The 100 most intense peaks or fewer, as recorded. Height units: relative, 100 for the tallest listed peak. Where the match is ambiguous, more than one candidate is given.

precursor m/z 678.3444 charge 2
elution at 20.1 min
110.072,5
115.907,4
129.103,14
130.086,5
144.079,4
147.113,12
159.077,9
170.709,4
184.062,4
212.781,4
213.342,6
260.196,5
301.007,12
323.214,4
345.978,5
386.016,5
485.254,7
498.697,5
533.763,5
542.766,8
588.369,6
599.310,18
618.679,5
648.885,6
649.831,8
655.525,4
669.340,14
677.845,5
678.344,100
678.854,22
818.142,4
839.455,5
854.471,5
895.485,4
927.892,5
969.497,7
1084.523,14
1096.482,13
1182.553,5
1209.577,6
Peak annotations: precursor^2 (678.344); y9^2 (599.310); y1-18 (129.103); precursor-18^2 (669.340); y8 (1084.523); b9 (1096.482); y1 (147.113); b2 (159.077); y8^2 (542.766); y10^2 (649.831); y7^2 (485.254); y7 (969.497); b10 (1209.577); y4 (588.369); y1-17 (130.086); y2 (260.196); y6 (854.471); H immonium (110.072); y8-18^2 (533.763)
Best hit: GTIDDHEK(+72.02)QIK 0.90
Matched intensity: 68%

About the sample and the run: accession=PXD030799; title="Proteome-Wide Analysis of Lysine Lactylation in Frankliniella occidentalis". In terms of species, the sample is from Frankliniella sp. BIOUG14947-G11. The sample: material: whole insect; extract: anti-lactyllysine immunoaffinity enrichment. Proteins were digested with trypsin. Precursors were fragmented using HCD; instrument: Q Exactive HF.